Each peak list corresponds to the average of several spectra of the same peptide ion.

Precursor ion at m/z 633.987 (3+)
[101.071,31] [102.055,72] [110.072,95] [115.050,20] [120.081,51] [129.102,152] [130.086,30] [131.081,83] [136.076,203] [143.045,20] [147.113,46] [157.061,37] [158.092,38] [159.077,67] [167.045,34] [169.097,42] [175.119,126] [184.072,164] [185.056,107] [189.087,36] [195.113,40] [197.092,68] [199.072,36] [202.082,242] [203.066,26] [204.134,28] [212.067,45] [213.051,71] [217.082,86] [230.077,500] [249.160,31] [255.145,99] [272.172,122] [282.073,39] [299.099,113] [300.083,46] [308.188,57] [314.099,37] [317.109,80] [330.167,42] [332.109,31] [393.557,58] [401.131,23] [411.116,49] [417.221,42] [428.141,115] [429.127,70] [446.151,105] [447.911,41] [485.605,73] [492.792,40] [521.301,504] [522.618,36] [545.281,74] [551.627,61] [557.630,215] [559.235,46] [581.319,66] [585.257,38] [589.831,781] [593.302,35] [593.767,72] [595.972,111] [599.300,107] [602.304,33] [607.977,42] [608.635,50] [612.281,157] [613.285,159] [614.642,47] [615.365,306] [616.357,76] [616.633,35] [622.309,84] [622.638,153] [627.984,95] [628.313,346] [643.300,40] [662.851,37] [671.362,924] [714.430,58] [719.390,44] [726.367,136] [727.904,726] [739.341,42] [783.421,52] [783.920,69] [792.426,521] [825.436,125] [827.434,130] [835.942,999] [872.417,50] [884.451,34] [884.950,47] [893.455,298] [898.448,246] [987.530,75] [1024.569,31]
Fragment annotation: 102.055 [immonium E], 110.072 [immonium H], 120.081 [immonium F], 136.076 [immonium Y], 158.092 [y1-NH3], 175.119 [y1], 185.056 [internal DS-H2O], 189.087 [internal SE-CO], 199.072 [internal SE-H2O], 202.082 [a2], 203.066 [internal DS], 212.067 [b2-H2O], 213.051 [b2-NH3], 217.082 [internal SE], 230.077 [b2], 255.145 [y2-NH3], 272.172 [y2], 299.099 [b3-H2O], 300.083 [b3-NH3], 308.188 [y5++], 314.099 [internal DSE-H2O], 317.109 [b3], 330.167 [internal SEL], 332.109 [internal DSE], 428.141 [b4-H2O], 429.127 [b4-NH3], 446.151 [b4], 492.792 [y8++], 521.301 [y9++], 557.630 [y14+++], 559.235 [b5], 581.319 [y10-NH3++], 585.257 [b10-NH3++], 589.831 [y10++], 593.767 [b10++], 595.972 [y15+++], 615.365 [y5], 616.357 [y5 iso1], 627.984 [parent-H2O+++], 628.313 [parent-NH3+++], 643.300 [b11++], 662.851 [y11-NH3++], 671.362 [y11++], 714.430 [y6], 719.390 [y12-NH3++], 727.904 [y12++], 783.421 [y13-H2O++], 783.920 [y13-NH3++], 792.426 [y13++], 827.434 [y14-NH3++], 835.942 [y14++], 884.451 [y15-H2O++], 884.950 [y15-NH3++], 893.455 [y15++], 1024.569 [y9-NH3]
Top candidate: NDSELYHGNRVPFVPR [99%]
PTMs: none | Share of listed intensity explained: 76% | Backbone bonds with an ion: 12 of 15 | Order not fixed by the main ion series: N9-R10, P12-V14

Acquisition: This sample is of Escherichia coli origin. For these spectra the fragmentation method was HCD.